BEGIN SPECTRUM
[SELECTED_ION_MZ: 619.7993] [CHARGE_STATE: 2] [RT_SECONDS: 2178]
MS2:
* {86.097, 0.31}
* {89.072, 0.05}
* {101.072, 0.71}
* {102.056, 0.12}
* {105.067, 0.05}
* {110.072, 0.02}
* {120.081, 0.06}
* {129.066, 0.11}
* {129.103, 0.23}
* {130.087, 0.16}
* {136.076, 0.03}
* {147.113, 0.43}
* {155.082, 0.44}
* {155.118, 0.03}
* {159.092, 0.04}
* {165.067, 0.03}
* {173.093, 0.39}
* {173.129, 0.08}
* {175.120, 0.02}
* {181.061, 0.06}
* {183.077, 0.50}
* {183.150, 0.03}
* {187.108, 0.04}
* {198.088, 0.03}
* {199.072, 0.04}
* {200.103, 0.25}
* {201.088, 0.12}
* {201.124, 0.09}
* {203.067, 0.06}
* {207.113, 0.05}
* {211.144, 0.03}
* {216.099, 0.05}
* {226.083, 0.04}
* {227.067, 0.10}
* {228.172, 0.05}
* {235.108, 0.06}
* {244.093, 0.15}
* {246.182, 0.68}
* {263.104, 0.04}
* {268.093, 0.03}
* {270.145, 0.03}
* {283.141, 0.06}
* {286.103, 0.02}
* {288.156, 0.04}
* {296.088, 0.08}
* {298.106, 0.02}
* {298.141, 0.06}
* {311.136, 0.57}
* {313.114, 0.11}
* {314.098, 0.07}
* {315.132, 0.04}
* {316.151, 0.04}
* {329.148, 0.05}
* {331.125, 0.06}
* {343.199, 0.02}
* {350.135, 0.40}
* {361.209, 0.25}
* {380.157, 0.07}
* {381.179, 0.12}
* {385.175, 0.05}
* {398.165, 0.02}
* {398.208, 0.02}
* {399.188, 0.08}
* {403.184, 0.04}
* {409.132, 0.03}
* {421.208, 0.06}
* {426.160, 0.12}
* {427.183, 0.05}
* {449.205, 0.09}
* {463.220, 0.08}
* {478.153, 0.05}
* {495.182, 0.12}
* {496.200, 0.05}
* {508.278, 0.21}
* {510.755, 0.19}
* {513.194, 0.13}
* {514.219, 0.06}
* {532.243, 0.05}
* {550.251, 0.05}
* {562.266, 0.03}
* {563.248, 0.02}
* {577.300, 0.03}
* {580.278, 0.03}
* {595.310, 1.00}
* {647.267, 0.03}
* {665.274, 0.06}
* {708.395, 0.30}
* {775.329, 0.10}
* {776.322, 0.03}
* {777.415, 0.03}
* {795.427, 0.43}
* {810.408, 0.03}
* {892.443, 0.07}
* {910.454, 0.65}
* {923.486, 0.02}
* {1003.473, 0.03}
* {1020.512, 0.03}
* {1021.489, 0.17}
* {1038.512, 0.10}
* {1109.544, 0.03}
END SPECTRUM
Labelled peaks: y5 595.310 | immonium Q 101.072 | y2 246.182 | y8 910.454 | b3-H2O 311.136 | b2-H2O 183.077 | y7 795.427 | y1 147.113 | SFD internal 350.135 | a2 173.093 | immonium L/I 86.097 | y6 708.395 | y3 361.209 | AQ internal 200.103 | y1-H2O 129.103 | y4 508.278 | y9-H2O 2+ 510.755 | y9-NH3 1021.489 | y1-NH3 130.087 | QD internal 244.093 | b5-H2O 513.194 | b4-H2O 426.160 | a1 102.056 | b2 201.088 | QDS-H2O internal 313.114 | y9 1038.512 | SFDV internal 449.205 | SI internal 201.124 | ISFD internal 463.220 | SI-CO internal 173.129 | y8-H2O 892.443 | DS internal 203.067 | SF internal 235.108 | DSI-H2O internal 298.141 | QDS internal 331.125 | immonium F 120.081 | QD-CO internal 216.099 | y2-H2O 228.172 | SF-CO internal 207.113 | b3 329.148 | DSI internal 316.151 | FD internal 263.104 | SIS internal 288.156 | DSIS internal 403.184 | AQD internal 315.132 | y9-H2O 1020.512 | SIS-H2O internal 270.145 | y5-H2O 577.300 | y10 1109.544 | y7-H2O 777.415 | y3-H2O 343.199
Possible sequences:
1. EAQDSISFDVK [0.99]
Bonds covered: 10 of 10; Source protein: Amino acid transporter transmembrane domain-containing protein (FUG_LOCUS512007, A0A4E9EJR9); Taxon: Gibberella zeae; Measured neutral mass: 1237.584 Da

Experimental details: The sample under study is from Fusarium graminearum. Experimental condition: extract: stress granule-enriched fraction. Digestion protease: trypsin. The instrument in this experiment was Q Exactive.